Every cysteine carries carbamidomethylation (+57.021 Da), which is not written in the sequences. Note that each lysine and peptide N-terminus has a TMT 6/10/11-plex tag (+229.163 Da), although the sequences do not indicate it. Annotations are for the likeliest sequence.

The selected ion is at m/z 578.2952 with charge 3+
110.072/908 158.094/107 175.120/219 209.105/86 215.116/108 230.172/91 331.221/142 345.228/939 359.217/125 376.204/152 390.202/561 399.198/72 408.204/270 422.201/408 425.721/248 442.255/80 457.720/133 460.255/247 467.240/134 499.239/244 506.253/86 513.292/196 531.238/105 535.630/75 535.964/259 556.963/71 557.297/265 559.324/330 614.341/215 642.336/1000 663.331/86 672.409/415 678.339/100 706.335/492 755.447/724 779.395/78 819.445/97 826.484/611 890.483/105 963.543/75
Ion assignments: imm. H (110.072), y1-NH3 (158.094), y1 (175.120), int(HA) (209.105), y2-NH3 (215.116), intact tag (230.172), a1 (331.221), y3 (345.228), b1 (359.217), b5^2+ (422.201), b2-CH4SO (442.255), b6^2+ (457.720), y4 (460.255), b2 (506.253), b3-CH4SO (513.292), b7^2+ (531.238), parent-CH4SO^3+ (556.963), y5 (559.324), b4-CH4SO (642.336), y6 (672.409), a4 (678.339), b4 (706.335), y7-CH4SO (755.447), b5-CH4SO (779.395), y7 (819.445), y8-CH4SO (826.484), y8 (890.483), y9-CH4SO (963.543)
Proposed peptide: EM(ox)AEHAM(ox)LVDLGR, probability 99%
Chemical formula: C69[13C]4H122N19[15N]O24S2
Theoretical neutral mass: 1731.8487 Da
Matched intensity: 76%
Cleavages seen: 10 of 12
From protein: Anthranilate synthase (Dhaf_4375, B8FVH8)
Protein positions: 322-334
Organism: Desulfitobacterium hafniense
Observed mass: 1731.864 Da
Residues the ladder does not order: A3-E4, L11-G12

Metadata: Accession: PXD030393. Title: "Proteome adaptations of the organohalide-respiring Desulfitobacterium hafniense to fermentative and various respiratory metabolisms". Material from Desulfitobacterium hafniense DCB-2 was analysed. Recorded for this sample: strain: DCB-2; material: cells; extract: OFF-Gel peptide fraction; fraction: 02. Digested with trypsin. For these measurements the instrument was Orbitrap Fusion Lumos and fragmentation was done by HCD.